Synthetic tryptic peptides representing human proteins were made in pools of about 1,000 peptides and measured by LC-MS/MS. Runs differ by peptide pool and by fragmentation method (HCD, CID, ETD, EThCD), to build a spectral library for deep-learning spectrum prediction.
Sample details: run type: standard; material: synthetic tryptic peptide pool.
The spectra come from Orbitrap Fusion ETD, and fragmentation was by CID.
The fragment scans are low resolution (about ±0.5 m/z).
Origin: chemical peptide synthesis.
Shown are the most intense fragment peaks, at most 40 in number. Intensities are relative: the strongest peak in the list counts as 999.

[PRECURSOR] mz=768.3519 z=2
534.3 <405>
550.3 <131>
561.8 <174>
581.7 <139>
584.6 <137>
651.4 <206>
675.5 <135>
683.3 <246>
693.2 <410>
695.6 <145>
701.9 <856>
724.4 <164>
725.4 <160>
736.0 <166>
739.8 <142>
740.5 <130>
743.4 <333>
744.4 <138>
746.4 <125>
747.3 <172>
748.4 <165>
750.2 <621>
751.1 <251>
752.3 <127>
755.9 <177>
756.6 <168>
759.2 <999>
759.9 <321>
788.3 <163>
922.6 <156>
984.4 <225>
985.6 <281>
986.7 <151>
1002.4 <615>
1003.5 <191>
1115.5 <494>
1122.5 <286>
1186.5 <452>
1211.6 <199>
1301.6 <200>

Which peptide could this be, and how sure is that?
SSHTNNFTILADTD - 0.99

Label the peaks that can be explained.
534.3 (y5); 651.4 (b12^2+); 701.9 (b13^2+); 748.4 (y7); 759.2 (precursor-H2O^2+); 788.3 (b7); 984.4 (b9-H2O); 1002.4 (b9); 1003.5 (b9 13C); 1115.5 (b10); 1186.5 (b11); 1301.6 (b12)

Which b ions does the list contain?
b7, b9, b10, b11, b12 and b13.